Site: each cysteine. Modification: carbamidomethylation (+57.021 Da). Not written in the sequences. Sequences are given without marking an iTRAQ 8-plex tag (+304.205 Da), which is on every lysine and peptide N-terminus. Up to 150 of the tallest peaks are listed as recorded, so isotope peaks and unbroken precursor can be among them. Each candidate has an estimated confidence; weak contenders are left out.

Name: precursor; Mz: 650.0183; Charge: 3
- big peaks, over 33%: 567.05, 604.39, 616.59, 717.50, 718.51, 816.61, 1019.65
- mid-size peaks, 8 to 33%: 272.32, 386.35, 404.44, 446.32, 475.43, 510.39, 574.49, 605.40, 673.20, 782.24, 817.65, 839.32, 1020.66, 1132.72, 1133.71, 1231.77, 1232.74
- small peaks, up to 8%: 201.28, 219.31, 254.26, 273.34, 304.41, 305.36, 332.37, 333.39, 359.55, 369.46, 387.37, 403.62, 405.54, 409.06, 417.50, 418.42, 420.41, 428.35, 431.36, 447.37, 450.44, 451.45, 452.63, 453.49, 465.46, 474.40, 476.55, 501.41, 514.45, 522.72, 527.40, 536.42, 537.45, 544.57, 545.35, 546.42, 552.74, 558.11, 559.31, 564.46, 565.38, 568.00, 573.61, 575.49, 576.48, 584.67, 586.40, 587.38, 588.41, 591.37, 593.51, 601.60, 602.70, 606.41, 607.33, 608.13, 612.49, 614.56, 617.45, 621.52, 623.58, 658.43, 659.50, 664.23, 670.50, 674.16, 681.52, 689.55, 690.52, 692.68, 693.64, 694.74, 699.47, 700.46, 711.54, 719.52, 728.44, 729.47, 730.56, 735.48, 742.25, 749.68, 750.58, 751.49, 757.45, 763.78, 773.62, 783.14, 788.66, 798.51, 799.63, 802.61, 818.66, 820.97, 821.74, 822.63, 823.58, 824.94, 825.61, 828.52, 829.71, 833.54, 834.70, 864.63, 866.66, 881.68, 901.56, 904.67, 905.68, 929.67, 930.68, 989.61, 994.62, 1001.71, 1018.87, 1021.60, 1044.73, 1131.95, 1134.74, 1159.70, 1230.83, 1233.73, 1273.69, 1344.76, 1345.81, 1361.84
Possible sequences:
* VAVGSDADLVIW(diox)NPR (prob. 0.90)
PTMs: dioxidation on W12; Formula: C79[13C]7H138N23[15N]O27; Calculated monoisotopic mass: 1947.0368 Da; Explained intensity: 73%; Backbone bonds with an ion: 11 of 14; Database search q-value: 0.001; From protein: Dihydropyrimidinase-related protein 4 (Dpysl4, Q62951); Position in protein: 393-407; Measured neutral mass: 1947.033 Da; Order not shown by the fragments: G4-D6, P14-R15
What each peak is: [(272.32, "y(2)+"), (386.35, "y(3)+"), (387.37, "y(3)+ isotope"), (404.44, "b(1)+"), (405.54, "b(1)+ isotope"), (465.46, "y(7)++"), (475.43, "b(2)+"), (476.55, "b(2)+ isotope"), (510.39, "b(8)++"), (567.05, "b(9)++"), (574.49, "b(3)+"), (575.49, "b(3)+ isotope"), (586.40, "y(4)-H2O+"), (587.38, "y(4)-NH3+"), (588.41, "y(4)-NH3+ isotope"), (604.39, "y(4)+"), (605.40, "y(4)+ isotope"), (616.59, "b(10)++"), (673.20, "b(11)++"), (699.47, "y(5)-H2O+"), (717.50, "y(5)+"), (782.24, "b(12)++"), (798.51, "y(6)-H2O+"), (816.61, "y(6)+"), (817.65, "y(6)+ isotope"), (833.54, "b(6)+"), (834.70, "b(6)+ isotope"), (839.32, "b(13)++"), (904.67, "b(7)+"), (905.68, "b(7)+ isotope"), (929.67, "y(7)+"), (930.68, "y(7)+ isotope"), (1019.65, "b(8)+"), (1020.66, "b(8)+ isotope"), (1044.73, "y(8)+"), (1132.72, "b(9)+"), (1133.71, "b(9)+ isotope"), (1231.77, "b(10)+"), (1232.74, "b(10)+ isotope")]

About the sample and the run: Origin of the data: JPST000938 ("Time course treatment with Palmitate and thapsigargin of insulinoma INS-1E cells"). This sample is of Rattus rattus origin. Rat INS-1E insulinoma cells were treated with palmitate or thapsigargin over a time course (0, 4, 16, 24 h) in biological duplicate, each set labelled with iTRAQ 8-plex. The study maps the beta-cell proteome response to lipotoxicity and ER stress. Sample details: material: INS-1E insulinoma cells; strain: INS-1E. The protein sample was treated with trypsin for digestion. The instrument was LTQ Orbitrap Velos, and the fragmentation method was CID. MS2 resolution: low (0.5 m/z tolerance).